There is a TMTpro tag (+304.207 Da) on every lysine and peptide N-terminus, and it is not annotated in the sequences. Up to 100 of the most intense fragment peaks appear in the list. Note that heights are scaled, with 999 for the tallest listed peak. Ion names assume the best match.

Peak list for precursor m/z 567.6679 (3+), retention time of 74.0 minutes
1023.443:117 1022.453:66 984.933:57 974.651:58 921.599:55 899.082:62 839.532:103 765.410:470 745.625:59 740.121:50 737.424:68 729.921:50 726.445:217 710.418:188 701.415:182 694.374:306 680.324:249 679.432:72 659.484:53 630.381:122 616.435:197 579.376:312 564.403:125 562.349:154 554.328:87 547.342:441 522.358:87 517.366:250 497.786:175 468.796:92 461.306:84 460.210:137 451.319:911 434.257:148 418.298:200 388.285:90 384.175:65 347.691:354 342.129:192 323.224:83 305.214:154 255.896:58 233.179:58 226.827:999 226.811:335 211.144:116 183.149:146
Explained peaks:
ion	m/z
y1 +K	451.319
y2 +Q	579.376
y3 +F	726.445
y4 +L	839.532
y5(2+) +P	468.796
b1 +E	434.257
b2 +I	547.342
b3 +M(ox)	694.374
b4 +A	765.410
y2-17	562.349
b3-64	630.381
b4-64	701.415
whole tag	305.214
Interpretation: EIM(ox)APLFQK
Confidence: 99%
Formula: C66[13C]14H131N13[15N]4O20S; Error: -0.6 ppm; Bond coverage: 8 of 8; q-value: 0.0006; Measured neutral mass: 1699.982 Da; Order taken from the database: none

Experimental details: Proteins were digested with trypsin. Instrument of acquisition: Orbitrap Fusion Lumos.